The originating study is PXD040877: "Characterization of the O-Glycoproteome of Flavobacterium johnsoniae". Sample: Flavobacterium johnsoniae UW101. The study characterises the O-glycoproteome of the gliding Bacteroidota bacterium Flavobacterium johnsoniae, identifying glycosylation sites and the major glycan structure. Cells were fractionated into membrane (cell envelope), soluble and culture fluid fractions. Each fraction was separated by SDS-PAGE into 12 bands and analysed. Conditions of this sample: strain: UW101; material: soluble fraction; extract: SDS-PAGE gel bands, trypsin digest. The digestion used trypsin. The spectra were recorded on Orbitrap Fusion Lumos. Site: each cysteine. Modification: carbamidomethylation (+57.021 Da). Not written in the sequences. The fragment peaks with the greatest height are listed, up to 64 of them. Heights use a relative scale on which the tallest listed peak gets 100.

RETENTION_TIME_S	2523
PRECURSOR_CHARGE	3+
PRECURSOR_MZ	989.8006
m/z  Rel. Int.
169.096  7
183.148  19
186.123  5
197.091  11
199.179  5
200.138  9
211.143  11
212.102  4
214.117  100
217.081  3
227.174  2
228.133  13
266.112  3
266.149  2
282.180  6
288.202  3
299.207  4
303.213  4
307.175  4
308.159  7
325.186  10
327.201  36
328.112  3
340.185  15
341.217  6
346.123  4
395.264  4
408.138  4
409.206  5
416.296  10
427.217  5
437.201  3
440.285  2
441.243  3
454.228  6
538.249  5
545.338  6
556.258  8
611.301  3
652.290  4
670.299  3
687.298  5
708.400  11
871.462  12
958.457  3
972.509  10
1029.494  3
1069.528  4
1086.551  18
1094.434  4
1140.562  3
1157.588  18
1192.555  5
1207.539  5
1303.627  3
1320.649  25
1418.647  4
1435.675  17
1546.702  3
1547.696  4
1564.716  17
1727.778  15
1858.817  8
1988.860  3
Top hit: VNIINPIESEMYEDYANTYYELRK
Confidence in the match: 99%
Modified residues: none | Formula: C133H199N31O44S | Monoisotopic mass: 2966.4008 Da | Precursor mass error: -7.0 ppm | Protein match: Phosphate acetyltransferase (Fjoh_3529, A5FE25) | Position in protein: 438-461 | Taxon: Flavobacterium johnsoniae | Neutral mass: 2966.380 Da | Order taken from the database: V1-N2, P6-E10, R23-K24
Matched peaks: internal-PI-CO 183.148; a(2) 186.123; b(2)-NH3 197.091; internal-II-CO 199.179; y(3)-NH3++ 200.138; internal-PI 211.143; internal-NP 212.102; b(2) 214.117; internal-ES 217.081; internal-II 227.174; internal-NI 228.133; a(3) 299.207; y(2) 303.213; internal-INP 325.186; b(3) 327.201; internal-ESE-H2O 328.112; internal-PIE 340.185; internal-NII 341.217; internal-ESE 346.123; internal-YED 408.138; y(3) 416.296; internal-PIES 427.217; b(4) 440.285; internal-NPIE 454.228; y(4) 545.338; internal-PIESE 556.258; internal-PIESEM 687.298; y(5) 708.400; y(6) 871.462; y(7) 972.509; y(8)-NH3 1069.528; y(8) 1086.551; y(9)-NH3 1140.562; y(9) 1157.588; y(19)++ 1207.539; y(10)-NH3 1303.627; y(10) 1320.649; y(11)-NH3 1418.647; y(11) 1435.675; y(12)-H2O 1546.702; y(12)-NH3 1547.696; y(12) 1564.716; y(13) 1727.778; y(14) 1858.817